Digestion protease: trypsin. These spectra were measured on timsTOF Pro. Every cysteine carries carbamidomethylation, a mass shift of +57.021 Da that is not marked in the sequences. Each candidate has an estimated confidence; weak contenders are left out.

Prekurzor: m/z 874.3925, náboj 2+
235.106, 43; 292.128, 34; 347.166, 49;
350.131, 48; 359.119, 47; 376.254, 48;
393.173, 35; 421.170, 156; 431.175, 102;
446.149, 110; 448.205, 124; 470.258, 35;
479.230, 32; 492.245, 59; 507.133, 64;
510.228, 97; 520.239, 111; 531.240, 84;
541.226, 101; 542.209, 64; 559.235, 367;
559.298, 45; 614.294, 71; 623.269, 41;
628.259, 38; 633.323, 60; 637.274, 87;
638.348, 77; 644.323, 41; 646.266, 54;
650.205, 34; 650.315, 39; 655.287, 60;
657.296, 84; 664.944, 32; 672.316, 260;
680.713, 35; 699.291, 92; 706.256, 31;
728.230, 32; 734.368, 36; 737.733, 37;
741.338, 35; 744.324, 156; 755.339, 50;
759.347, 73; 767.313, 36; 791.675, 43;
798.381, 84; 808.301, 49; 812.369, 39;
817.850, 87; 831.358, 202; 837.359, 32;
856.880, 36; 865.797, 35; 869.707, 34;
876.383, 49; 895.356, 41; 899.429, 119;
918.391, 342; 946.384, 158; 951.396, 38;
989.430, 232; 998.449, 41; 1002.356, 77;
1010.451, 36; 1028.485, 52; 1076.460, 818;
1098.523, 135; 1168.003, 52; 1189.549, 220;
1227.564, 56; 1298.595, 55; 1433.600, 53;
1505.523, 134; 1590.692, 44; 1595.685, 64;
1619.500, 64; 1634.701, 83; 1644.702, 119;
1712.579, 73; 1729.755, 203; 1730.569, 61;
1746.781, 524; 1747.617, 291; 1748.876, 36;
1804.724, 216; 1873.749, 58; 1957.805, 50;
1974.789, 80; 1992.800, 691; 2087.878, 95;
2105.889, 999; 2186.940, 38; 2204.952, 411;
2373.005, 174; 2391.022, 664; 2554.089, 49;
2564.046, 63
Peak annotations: 347.17 (y3); 359.12 (internal DDQ); 431.18 (b4); 446.15 (internal SDDQ); 510.23 (y4); 531.24 (a5); 541.23 (b5-H2O); 542.21 (b5-NH3); 559.24 (b5); 644.32 (a6); 655.29 (b6-NH3); 657.30 (y5); 672.32 (b6); 741.34 (b7-H2O); 744.32 (y6); 759.35 (b7); 812.37 (b8-H2O); 817.85 (y15^2+); 831.36 (y7); 918.39 (y8); 989.43 (y9); 1076.46 (y10); 1189.55 (y11)
Sequence: ISDDQISASSSFYDGR
Estimated confidence: almost certain
Next best: none
Modified residues: none
Monoisotopic mass: 1746.7697 Da
Mass error: +0.4 ppm
Intensity explained: 31%
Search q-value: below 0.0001
Neutral mass: 1746.770 Da